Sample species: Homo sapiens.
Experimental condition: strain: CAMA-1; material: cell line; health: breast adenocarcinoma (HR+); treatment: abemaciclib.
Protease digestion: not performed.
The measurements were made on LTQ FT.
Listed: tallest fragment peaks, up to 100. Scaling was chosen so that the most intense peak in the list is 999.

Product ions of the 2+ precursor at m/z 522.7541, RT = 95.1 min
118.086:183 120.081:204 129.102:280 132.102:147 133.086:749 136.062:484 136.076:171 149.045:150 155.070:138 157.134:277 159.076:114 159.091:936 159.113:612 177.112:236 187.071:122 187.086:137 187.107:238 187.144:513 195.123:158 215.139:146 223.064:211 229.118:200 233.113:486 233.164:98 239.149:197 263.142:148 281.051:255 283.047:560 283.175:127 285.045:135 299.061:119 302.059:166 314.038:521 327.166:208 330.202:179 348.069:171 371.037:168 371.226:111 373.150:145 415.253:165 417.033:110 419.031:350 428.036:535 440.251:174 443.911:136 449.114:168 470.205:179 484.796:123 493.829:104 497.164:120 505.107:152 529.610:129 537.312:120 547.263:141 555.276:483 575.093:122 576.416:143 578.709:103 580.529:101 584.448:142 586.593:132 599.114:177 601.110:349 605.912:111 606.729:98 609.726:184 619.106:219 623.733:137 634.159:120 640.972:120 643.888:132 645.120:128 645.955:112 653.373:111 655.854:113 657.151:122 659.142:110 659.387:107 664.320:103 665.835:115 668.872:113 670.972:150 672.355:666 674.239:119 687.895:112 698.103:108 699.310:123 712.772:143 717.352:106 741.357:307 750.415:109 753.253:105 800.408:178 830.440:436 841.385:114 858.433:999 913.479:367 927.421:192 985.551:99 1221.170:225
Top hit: GEWPTQLDV (0.99)
Modified residues: none
Chemical formula: C47H69N11O16
Monoisotopic mass: 1043.4924 Da
Precursor mass error: +1.2 ppm
Matched intensity: 19%
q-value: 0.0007
Measured neutral mass: 1043.494 Da
Residues the ladder does not order: G1-E2, T5-Q6
Fragment assignments: 858.433: y7, 159.091: imm W, 672.355: y6, 233.113: y2, 927.421: b8, 118.086: y1, 470.205: b4, 373.150: b3, 699.310: b6, 187.071: b2, 159.076: a2